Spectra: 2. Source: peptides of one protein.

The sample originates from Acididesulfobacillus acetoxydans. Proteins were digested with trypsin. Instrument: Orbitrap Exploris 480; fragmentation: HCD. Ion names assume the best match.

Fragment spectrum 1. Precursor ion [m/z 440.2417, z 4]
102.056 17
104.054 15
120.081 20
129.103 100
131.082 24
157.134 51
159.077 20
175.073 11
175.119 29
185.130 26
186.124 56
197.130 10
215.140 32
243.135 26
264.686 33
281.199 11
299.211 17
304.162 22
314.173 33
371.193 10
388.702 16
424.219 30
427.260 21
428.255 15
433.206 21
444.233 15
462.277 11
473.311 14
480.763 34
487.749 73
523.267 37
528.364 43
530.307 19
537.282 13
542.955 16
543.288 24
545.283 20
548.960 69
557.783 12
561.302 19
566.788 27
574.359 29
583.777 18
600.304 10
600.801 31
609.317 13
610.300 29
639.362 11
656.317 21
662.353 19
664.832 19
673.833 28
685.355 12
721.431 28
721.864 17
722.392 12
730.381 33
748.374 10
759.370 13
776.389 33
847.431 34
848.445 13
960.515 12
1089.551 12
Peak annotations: 175.119: y_1, 304.162: y_2, 433.206: y_3, 561.302: y_4, 662.353: y_5, 776.389: y_6, 388.702: y_6++, 847.431: y_7, 424.219: y_7++, 960.515: y_8, 480.763: y_8++, 1089.551: y_9, 545.283: y_9++, 609.317: y_10++, 673.833: y_11++, 730.381: y_12++, 548.960: y_14+++, 299.211: b_3, 543.288: y_4-H2O, 759.370: y_6-NH3, 600.304: y_10-H2O++, 600.801: y_10-NH3++, 664.832: y_11-H2O++, 721.864: y_12-NH3++, 281.199: b_3-H2O, 314.173: internal-ELA, 371.193: internal-IEQ, 428.255: internal-GKIE, 102.056: immonium E
Best hit: LGKIEQELANTKEER (99%)

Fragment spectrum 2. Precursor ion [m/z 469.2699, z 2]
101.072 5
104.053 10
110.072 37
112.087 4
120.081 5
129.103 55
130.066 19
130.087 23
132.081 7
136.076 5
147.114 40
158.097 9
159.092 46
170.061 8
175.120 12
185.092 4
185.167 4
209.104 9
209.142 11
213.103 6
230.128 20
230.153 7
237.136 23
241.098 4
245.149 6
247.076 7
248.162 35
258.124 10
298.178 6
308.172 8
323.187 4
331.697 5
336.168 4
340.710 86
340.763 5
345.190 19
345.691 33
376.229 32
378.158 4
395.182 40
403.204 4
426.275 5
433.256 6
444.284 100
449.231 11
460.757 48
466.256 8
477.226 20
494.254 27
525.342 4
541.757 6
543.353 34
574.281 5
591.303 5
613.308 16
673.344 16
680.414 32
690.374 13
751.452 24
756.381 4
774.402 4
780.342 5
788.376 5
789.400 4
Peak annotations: 147.114: y_1, 248.162: y_2, 444.284: y_4, 543.353: y_5, 680.414: y_6, 340.710: y_6++, 751.452: y_7, 376.229: y_7++, 258.124: b_2, 395.182: b_3, 494.254: b_4, 591.303: b_5, 690.374: b_6, 345.691: b_6++, 129.103: y_1-H2O, 130.087: y_1-NH3, 230.153: y_2-H2O, 426.275: y_4-H2O, 525.342: y_5-H2O, 230.128: a_2, 466.256: a_4, 460.757: precursor-NH3++, 209.104: internal-AH, 209.142: internal-HV-CO, 237.136: internal-HV, 298.178: internal-PVT, 308.172: internal-AHV, 433.256: internal-HVPV, 110.072: immonium H, 159.092: immonium W
Best hit: WAHVPVTK (99%)

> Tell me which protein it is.
Chaperone protein ClpB (clpB, A0A8S0WGE1).

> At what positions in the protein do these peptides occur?
LGKIEQELANTKEER (443-457), WAHVPVTK (546-553).

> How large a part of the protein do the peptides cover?
They cover 23 of 865 residues (3%).